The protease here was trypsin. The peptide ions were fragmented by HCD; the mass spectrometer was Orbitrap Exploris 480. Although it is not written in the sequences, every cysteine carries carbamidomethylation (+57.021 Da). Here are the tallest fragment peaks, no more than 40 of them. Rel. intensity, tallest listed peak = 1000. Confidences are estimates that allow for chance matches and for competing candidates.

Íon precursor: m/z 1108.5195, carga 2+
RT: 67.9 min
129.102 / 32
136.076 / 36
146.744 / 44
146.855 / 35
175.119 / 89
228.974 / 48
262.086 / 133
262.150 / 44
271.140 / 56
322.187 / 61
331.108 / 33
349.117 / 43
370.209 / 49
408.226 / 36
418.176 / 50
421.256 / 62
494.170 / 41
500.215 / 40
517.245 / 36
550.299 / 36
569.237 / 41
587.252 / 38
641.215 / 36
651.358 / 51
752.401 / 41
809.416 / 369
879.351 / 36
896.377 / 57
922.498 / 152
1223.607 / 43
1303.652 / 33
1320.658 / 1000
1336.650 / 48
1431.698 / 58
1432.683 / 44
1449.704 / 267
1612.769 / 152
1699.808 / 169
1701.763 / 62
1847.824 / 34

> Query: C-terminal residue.
Arginine (R).

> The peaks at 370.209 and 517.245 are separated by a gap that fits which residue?
The step is 147.036; methionine (M) with oxidation has residue mass 147.035 and matches it.

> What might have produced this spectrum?
VGVNM(ox)SYEPDWIGTTEVFR - 99%

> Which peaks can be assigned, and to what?
y1 (175.119) | y2 (322.187) | y3 (421.256) | y4 (550.299) | y6 (752.401) | y7 (809.416) | y8 (922.498) | y10 (1223.607) | y11 (1320.658) | y12 (1449.704) | y13 (1612.769) | y14 (1699.808) | b4 (370.209) | b5 (517.245) | b8 (896.377) | y12-H2O (1431.698) | y12-NH3 (1432.683) | b5-NH3 (500.215) | b6-NH3 (587.252) | b8-NH3 (879.351) | a2 (129.102) | int. NM(ox) (262.086) | int. GVN (271.140) | int. NM(ox)S-H2O (331.108) | int. NM(ox)S (349.117) | int. GVNM(ox) (418.176) | Y immonium (136.076)

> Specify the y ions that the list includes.
y1, y2, y3, y4, y6, y7, y8, y10, y11, y12, y13 and y14.

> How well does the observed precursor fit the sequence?
Computed m/z 1108.5201, giving -0.5 ppm error.

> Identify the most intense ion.
The peak at m/z 1320.658 comes from y11, that is, the last 11 residues (PDWIGTTEVFR), charge 1+.

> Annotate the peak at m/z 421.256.
The annotation at m/z 421.256 is y3, which stands for the last 3 residues (VFR), charge 1+.